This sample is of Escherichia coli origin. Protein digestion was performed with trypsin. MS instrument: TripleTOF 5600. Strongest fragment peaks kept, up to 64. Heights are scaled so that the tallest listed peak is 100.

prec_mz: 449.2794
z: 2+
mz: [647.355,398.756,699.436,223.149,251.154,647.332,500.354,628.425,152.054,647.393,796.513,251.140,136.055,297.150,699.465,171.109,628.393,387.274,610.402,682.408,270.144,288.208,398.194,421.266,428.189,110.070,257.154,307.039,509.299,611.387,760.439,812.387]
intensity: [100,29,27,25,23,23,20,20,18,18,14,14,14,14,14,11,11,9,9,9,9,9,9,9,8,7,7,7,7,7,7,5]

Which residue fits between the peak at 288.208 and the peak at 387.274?
Taking the difference yields 99.066, in agreement with valine (V), residue mass 99.068.

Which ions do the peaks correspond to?
y2 +IR = 288.21, y3 +V = 387.27, y4 +I = 500.35, y5 +Q = 628.43, y6 +A = 699.47, y7 +P = 796.51, y7 2+ = 398.76, b3 +TPA = 270.14, y5-NH3 = 611.39

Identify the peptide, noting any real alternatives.
- TPAQIVIR (confidence 99%)

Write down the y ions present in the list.
y2, y3, y4, y5, y6 and y7.